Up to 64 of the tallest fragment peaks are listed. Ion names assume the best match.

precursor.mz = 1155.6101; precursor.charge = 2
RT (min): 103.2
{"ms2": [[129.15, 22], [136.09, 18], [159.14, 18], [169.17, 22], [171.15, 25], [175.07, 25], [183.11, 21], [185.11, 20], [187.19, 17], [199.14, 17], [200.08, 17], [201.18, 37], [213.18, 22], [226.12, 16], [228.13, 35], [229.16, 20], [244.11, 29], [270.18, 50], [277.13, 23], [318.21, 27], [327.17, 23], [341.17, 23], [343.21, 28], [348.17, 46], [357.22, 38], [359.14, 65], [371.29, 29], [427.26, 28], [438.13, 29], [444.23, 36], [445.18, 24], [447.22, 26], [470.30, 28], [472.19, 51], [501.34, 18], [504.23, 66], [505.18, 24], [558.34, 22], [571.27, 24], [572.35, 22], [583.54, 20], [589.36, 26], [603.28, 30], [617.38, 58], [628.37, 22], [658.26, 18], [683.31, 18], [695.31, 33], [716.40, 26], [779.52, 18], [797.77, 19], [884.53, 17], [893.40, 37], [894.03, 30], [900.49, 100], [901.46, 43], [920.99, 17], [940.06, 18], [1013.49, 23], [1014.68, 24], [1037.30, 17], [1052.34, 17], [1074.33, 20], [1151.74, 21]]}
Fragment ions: 318.21 -> y3, 447.22 -> y4, 504.23 -> y5, 900.49 -> y9, 1013.49 -> y10, 920.99 -> y17^2, 171.15 -> b2, 270.18 -> b3, 341.17 -> b4, 470.30 -> b5, 129.15 -> y1-18, 244.11 -> y2-17, 589.36 -> a6, 617.38 -> y6 or b6, 716.40 -> y7 or b7, 505.18 -> y5 M+1, 901.46 -> y9 M+1
Rank 1: IGVAEFVPEFAHLPSVLGEGNK 99%
Modified residues: none
Elemental formula: C107H164N26O31
Theoretical neutral mass: 2309.2056 Da
Share of listed intensity explained: 34%
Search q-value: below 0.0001
Protein's organism: Mycolicibacterium smegmatis
Observed mass: 2309.206 Da
Order taken from the database: I1-G2, F6-H12, P14-L17, G20-K22

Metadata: Origin (species): Mycolicibacterium smegmatis. Sample conditions: material: whole cells; medium: Middlebrook 7H9; time: mid-exponential phase (OD600 0.8); genotype: nagA deletion mutant. Digestion: trypsin. Analysis was carried out on Orbitrap Fusion. The fragment scans are low resolution (about ±0.5 m/z).